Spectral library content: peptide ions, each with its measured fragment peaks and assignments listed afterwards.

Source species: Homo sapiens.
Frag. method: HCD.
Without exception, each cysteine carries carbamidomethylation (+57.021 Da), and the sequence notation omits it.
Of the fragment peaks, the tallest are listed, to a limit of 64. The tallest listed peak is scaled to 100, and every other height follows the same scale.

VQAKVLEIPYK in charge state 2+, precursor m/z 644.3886
m/z:120.081 i:2 / m/z:126.092 i:2 / m/z:129.103 i:30 ann:y1-H2O / m/z:129.111 i:2 / m/z:130.087 i:9 ann:y1-NH3
m/z:136.077 i:2 ann:immonium Y / m/z:147.113 i:17 ann:y1 / m/z:157.134 i:12 / m/z:159.092 i:2 / m/z:185.129 i:17
m/z:185.166 i:2 ann:internal VL-CO / m/z:189.125 i:2 / m/z:209.093 i:9 / m/z:213.161 i:3 ann:internal VL / m/z:215.140 i:2
m/z:226.119 i:18 / m/z:233.129 i:13 ann:internal PY-CO / m/z:243.146 i:19 / m/z:260.160 i:2 / m/z:261.124 i:11 ann:internal PY
m/z:296.174 i:2 / m/z:297.157 i:9 / m/z:299.173 i:11 ann:b3 / m/z:310.176 i:16 ann:y2 / m/z:314.183 i:3
m/z:342.208 i:15 / m/z:356.221 i:2 ann:internal LEI / m/z:389.223 i:3 / m/z:407.230 i:100 ann:y3 / m/z:410.244 i:3 ann:b4-NH3
m/z:413.251 i:3 / m/z:427.266 i:4 ann:b4 / m/z:428.972 i:2 / m/z:481.314 i:3 / m/z:495.308 i:4 ann:y8²⁺
m/z:508.324 i:6 ann:b5-H2O / m/z:509.315 i:7 ann:b5-NH3 / m/z:520.316 i:25 ann:y4 / m/z:526.339 i:17 ann:b5 / m/z:543.820 i:3
m/z:552.330 i:14 / m/z:579.331 i:3 / m/z:583.385 i:6 / m/z:584.336 i:2 / m/z:587.850 i:11
m/z:609.070 i:2 / m/z:635.880 i:8 ann:parent-NH3²⁺ / m/z:636.378 i:8 ann:parent-NH3²⁺ 13C / m/z:649.358 i:13 ann:y5 / m/z:697.428 i:8
m/z:751.441 i:2 ann:b7-NH3 / m/z:762.443 i:37 ann:y6 / m/z:768.465 i:10 ann:b7 / m/z:800.362 i:3 / m/z:835.383 i:2
m/z:861.509 i:37 ann:y7 / m/z:863.527 i:2 / m/z:864.517 i:2 ann:b8-NH3 / m/z:865.535 i:6 / m/z:881.552 i:13 ann:b8
m/z:887.430 i:2 / m/z:989.607 i:10 ann:y8 / m/z:990.622 i:4 / m/z:1103.655 i:7
Conf.: 98%

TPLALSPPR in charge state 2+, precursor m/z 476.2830
m/z:110.071 i:9 / m/z:120.081 i:11 / m/z:129.102 i:14 / m/z:130.086 i:4 / m/z:134.993 i:3
m/z:136.075 i:8 / m/z:147.112 i:5 / m/z:153.102 i:4 / m/z:155.081 i:5 / m/z:157.133 i:6 ann:internal LA-CO
m/z:171.112 i:33 ann:a2 / m/z:171.149 i:8 / m/z:173.128 i:5 ann:internal LS-CO / m/z:175.118 i:17 ann:y1 / m/z:183.149 i:32 ann:internal PL-CO
m/z:185.128 i:5 ann:internal LA / m/z:199.107 i:23 ann:b2 / m/z:199.143 i:13 / m/z:199.180 i:15 / m/z:201.123 i:5 ann:internal LS
m/z:211.143 i:21 ann:internal PL / m/z:212.140 i:5 / m/z:221.084 i:3 / m/z:225.042 i:4 / m/z:227.174 i:2
m/z:234.144 i:5 / m/z:235.107 i:5 / m/z:239.094 i:4 / m/z:250.154 i:5 / m/z:251.150 i:5
m/z:272.170 i:5 ann:y2 / m/z:282.180 i:20 ann:internal PLA / m/z:294.180 i:16 ann:b3-H2O / m/z:295.102 i:2 / m/z:307.680 i:5
m/z:309.191 i:4 / m/z:312.190 i:24 ann:b3 / m/z:328.196 i:7 / m/z:351.213 i:5 ann:y3-H2O / m/z:352.196 i:16 ann:y3-NH3
m/z:355.233 i:3 ann:a4 / m/z:365.216 i:7 ann:b4-H2O / m/z:367.270 i:4 / m/z:369.223 i:27 ann:y3 / m/z:383.227 i:15 ann:b4
m/z:395.263 i:4 ann:internal PLAL / m/z:402.243 i:4 / m/z:425.761 i:8 ann:y8²⁺ / m/z:438.244 i:4 ann:y4-H2O / m/z:444.279 i:24
m/z:456.255 i:60 ann:y4 / m/z:478.300 i:4 ann:b5-H2O / m/z:551.323 i:6 ann:y5-H2O / m/z:558.333 i:4 / m/z:569.338 i:71 ann:y5
m/z:594.316 i:5 / m/z:602.269 i:4 / m/z:640.375 i:100 ann:y6 / m/z:654.422 i:10 / m/z:655.384 i:19
m/z:705.335 i:2 / m/z:723.344 i:7 / m/z:753.459 i:49 ann:y7 / m/z:840.483 i:4
Conf.: 99%

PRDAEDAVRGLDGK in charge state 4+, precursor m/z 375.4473
m/z:102.056 i:37 ann:immonium E / m/z:110.072 i:7 / m/z:113.587 i:7 / m/z:120.081 i:13 / m/z:129.103 i:100 ann:y1-H2O
m/z:130.050 i:6 / m/z:130.087 i:31 ann:y1-NH3 / m/z:136.076 i:11 / m/z:141.103 i:8 / m/z:143.119 i:9
m/z:147.113 i:36 ann:y1 / m/z:149.106 i:28 / m/z:159.077 i:14 ann:internal DA-CO / m/z:173.092 i:8 ann:internal AE-CO / m/z:185.098 i:54 ann:b3²⁺
m/z:186.124 i:18 ann:y2-H2O / m/z:187.071 i:8 ann:internal DA / m/z:187.108 i:11 ann:y2-NH3 / m/z:201.088 i:8 ann:internal AE / m/z:201.124 i:14
m/z:204.135 i:96 ann:y2 / m/z:206.619 i:20 / m/z:220.617 i:24 ann:b4²⁺ / m/z:226.119 i:7 / m/z:244.130 i:7
m/z:254.162 i:15 ann:b2 / m/z:256.658 i:6 / m/z:258.145 i:8 / m/z:262.139 i:8 / m/z:271.141 i:39
m/z:276.069 i:11 / m/z:285.138 i:25 ann:b5²⁺ / m/z:319.162 i:9 ann:y3 / m/z:323.189 i:6 ann:y6²⁺ / m/z:333.648 i:8 ann:b6-H2O²⁺
m/z:342.652 i:18 ann:b6²⁺ / m/z:350.948 i:6 / m/z:357.069 i:6 / m/z:357.213 i:6 / m/z:369.189 i:45 ann:b3
m/z:370.944 i:9 ann:parent-H2O⁴⁺ / m/z:372.723 i:17 ann:y7²⁺ / m/z:381.674 i:6 / m/z:392.958 i:7 / m/z:408.241 i:30 ann:y8²⁺
m/z:412.232 i:23 ann:a4 / m/z:440.226 i:53 ann:b4 / m/z:442.241 i:13 ann:internal DAVR / m/z:456.754 i:7 ann:y9-H2O²⁺ / m/z:457.244 i:7 ann:y9-NH3²⁺
m/z:465.756 i:43 ann:y9²⁺ / m/z:467.908 i:6 ann:y13³⁺ / m/z:521.272 i:10 ann:y10-H2O²⁺ / m/z:525.260 i:7 ann:b10-H2O²⁺ / m/z:534.267 i:8 ann:b10²⁺
m/z:541.315 i:15 / m/z:549.338 i:6 / m/z:569.273 i:18 ann:b5 / m/z:590.799 i:10 / m/z:599.797 i:12
m/z:612.349 i:30 / m/z:684.298 i:15 ann:b6 / m/z:727.375 i:36 / m/z:838.402 i:7
Conf.: 99%